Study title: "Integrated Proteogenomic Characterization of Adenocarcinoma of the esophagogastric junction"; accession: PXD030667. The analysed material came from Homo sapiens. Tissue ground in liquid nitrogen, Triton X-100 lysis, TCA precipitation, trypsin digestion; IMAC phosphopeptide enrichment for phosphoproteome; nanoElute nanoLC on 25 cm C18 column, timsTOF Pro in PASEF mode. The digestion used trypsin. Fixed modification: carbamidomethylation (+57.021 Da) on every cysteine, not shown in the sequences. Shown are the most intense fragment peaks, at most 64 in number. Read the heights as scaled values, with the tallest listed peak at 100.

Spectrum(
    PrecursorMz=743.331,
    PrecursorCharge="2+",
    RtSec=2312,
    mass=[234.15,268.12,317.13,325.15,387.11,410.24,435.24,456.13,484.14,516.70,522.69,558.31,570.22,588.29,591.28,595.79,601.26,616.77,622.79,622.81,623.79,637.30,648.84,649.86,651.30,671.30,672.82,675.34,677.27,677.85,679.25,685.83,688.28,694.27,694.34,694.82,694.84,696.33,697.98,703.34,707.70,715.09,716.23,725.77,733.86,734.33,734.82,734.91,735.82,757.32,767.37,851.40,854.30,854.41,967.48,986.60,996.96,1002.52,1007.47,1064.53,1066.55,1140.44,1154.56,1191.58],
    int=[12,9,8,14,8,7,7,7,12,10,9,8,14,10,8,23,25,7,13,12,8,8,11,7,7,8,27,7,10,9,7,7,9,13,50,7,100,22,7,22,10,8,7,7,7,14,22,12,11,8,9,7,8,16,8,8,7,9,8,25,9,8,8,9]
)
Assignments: y2+ (234.15); b2+ (317.13); a3+ (456.13); b3+ (484.14); y5-NH3+ (558.31); b9++ (570.22); b5+ (694.27); p-H3PO4++ (694.34); p-H2O++ (734.33); p-NH3++ (734.82); b6+ (854.30); y9+ (1002.52); b10-H3PO4+ (1154.56)
Putative IDs:
#1 RCS(ph)PLCGLDLSK | 99%
Calculated monoisotopic mass: 1484.6517 Da
Explained intensity: 23%
Cleavages seen: 6 of 11
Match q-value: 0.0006
Protein: Hypermethylated in cancer 1 protein (HIC1, Q14526)
Taxon: Homo sapiens
Neutral mass: 1484.647 Da
Residues whose order the peaks leave open: R1-C2, P4-L5, G7-D9, S11-K12